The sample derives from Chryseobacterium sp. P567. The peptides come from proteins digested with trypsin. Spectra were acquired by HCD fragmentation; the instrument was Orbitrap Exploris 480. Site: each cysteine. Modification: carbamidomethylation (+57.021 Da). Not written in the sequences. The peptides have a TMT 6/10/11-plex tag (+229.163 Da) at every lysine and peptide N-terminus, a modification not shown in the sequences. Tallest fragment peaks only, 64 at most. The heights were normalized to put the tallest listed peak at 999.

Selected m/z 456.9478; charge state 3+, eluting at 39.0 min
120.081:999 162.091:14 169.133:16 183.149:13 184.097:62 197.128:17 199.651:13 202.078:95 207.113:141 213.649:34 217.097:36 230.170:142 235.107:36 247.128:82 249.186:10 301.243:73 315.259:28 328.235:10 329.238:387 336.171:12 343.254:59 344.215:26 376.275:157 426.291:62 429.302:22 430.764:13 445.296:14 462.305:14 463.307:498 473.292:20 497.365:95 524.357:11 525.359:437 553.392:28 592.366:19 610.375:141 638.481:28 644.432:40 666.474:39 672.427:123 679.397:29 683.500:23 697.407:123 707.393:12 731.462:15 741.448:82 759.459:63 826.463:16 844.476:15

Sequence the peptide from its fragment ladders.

The precursor appears at m/z 456.9478 with charge 3+; its neutral mass is 1367.822 Da.

y ions read from the C-terminal end; the starting point is water plus a proton (19.018):
y1 376.275: +357.257 = K(+229.16)
y2 463.307: +87.032 = S
y3 610.375: +147.068 = F
y4 697.407: +87.032 = S
y5 844.476: +147.069 = F
Last y ion to whole peptide (MH+): 524.35 = a stretch that the mass alone does not identify

b ladder, read from the N-terminal end, beginning with a proton (1.007):
b1 329.238: +328.231 = V with the terminal +229.16
b2 426.291: +97.053 = P
b3 525.359: +99.068 = V
b4 672.427: +147.068 = F
b5 759.459: +87.032 = S
Last b ion to whole peptide (MH+, less water): 591.36 = a stretch that the mass alone does not identify

Calculated mass 1367.822 Da; matched peptide VPVFSFSK.

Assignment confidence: 0.99
Peak identities:
120.081 imm(F)
169.133 PV-CO internal
197.128 PV internal
207.113 FS-CO internal
217.097 FS-H2O internal
230.170 intact tag
235.107 FS internal
301.243 a1
329.238 b1
376.275 y1
426.291 b2
445.296 y2-H2O
463.307 y2
497.365 a3
525.359 b3
592.366 y3-H2O
610.375 y3
644.432 a4
672.427 b4
679.397 y4-H2O
697.407 y4
731.462 a5
741.448 b5-H2O
759.459 b5
826.463 y5-H2O
844.476 y5